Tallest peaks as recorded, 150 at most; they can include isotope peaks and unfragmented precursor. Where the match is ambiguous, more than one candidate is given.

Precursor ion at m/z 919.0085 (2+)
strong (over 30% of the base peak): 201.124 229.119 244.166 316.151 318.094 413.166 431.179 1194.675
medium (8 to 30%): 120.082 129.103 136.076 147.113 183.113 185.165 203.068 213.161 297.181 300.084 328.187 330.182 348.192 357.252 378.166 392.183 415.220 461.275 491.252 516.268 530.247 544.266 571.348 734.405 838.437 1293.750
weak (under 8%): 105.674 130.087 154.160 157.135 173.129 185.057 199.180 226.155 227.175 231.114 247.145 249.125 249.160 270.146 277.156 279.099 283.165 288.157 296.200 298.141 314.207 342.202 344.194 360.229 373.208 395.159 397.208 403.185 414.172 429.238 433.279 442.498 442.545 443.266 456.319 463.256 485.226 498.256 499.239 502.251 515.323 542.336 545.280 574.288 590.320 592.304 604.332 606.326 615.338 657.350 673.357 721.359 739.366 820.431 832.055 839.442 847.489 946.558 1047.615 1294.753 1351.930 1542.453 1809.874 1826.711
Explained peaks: 147.113 [y1 +K]; 244.166 [y2 +P]; 357.252 [y3 +L]; 456.319 [y4 +V]; 571.348 [y5 +D]; 734.405 [y6 +Y]; 847.489 [y7 +L]; 946.558 [y8 +V]; 1047.615 [y9 +T]; 1194.675 [y10 +F]; 1293.750 [y11 +V]; 229.119 [b2 +LD]; 316.151 [b3 +S]; 431.179 [b4 +D]; 544.266 [b5 +L]; 129.103 [y1-H2O]; 130.087 [y1-NH3]; 226.155 [y2-H2O]; 298.141 [b3-H2O]; 413.166 [b4-H2O]; 201.124 [a2]; 288.157 [a3]; 403.185 [a4]; 516.268 [a5]; 185.057 [internal DS-H2O]; 185.165 [internal LV-CO]; 203.068 [internal DS]; 213.161 [internal LV]; 231.114 [internal FT-H2O]; 247.145 [internal VF]; 249.125 [internal FT]; 249.160 [internal LY-CO]; 277.156 [internal LY]; 279.099 [internal YD]; 296.200 [internal TVL-H2O]; 300.084 [internal DSD-H2O]; 314.207 [internal TVL]; 318.094 [internal DSD]; 328.187 [internal DLV]; 330.182 [internal VFT-H2O]; 348.192 [internal VFT]; 360.229 [internal LVF]; 378.166 [internal YDV]; 392.183 [internal LYD]; 415.220 [internal SDLV]; 461.275 [internal LVFT]; 491.252 [internal VLYD]; 120.082 [immonium F]; 136.076 [immonium Y]; 414.172 [b4-H2O iso1]; 1294.753 [y11 iso1]
Sequences that fit: {"LDSDLVFTVLYDVLPK": 0.99}
Formula: C87H137N17O26
Calculated monoisotopic mass: 1835.9921 Da
Precursor error: +5.6 ppm
Share of listed intensity explained: 81%
Backbone bonds with an ion: 14 of 15
Precursor neutral mass: 1836.002 Da
Order not shown by the fragments: L1-D2

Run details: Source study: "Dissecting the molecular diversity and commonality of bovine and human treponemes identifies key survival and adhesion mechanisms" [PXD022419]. Digestion was done with trypsin. Spectra were acquired on Q Exactive.